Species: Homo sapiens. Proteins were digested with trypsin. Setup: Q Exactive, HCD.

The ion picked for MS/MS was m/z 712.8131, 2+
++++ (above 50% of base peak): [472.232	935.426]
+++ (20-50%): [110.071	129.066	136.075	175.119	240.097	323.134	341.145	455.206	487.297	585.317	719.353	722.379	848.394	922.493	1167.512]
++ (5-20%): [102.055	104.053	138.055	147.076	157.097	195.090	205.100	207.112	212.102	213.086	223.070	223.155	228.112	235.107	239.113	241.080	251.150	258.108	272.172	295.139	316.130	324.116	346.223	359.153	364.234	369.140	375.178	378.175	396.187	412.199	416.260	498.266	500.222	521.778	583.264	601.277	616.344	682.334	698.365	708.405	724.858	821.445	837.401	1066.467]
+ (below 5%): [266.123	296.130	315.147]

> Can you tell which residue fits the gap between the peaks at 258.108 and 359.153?
Peak-to-peak difference 101.045; matches threonine (T), residue mass 101.048.

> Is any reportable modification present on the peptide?
None to report.

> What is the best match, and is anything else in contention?
EQTMSECEAGALR - confident

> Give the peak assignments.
{"a1": 102.055, "immonium M": 104.053, "y1": 175.119, "b2-H2O": 240.097, "b2-NH3": 241.080, "b2": 258.108, "b3-H2O": 341.145, "b3": 359.153, "y4": 416.260, "y5": 487.297, "y6": 616.344, "y7": 719.353, "y8": 848.394, "y9": 935.426, "y10": 1066.467, "y11": 1167.512}

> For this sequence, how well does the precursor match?
From the calculated m/z, 712.8109, an error of +3.1 ppm follows.

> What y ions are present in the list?
y1, y4, y5, y6, y7, y8, y9, y10 and y11.

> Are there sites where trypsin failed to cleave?
No.

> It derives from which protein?
Complement component C7 (C7, P10643), residues 812 to 824.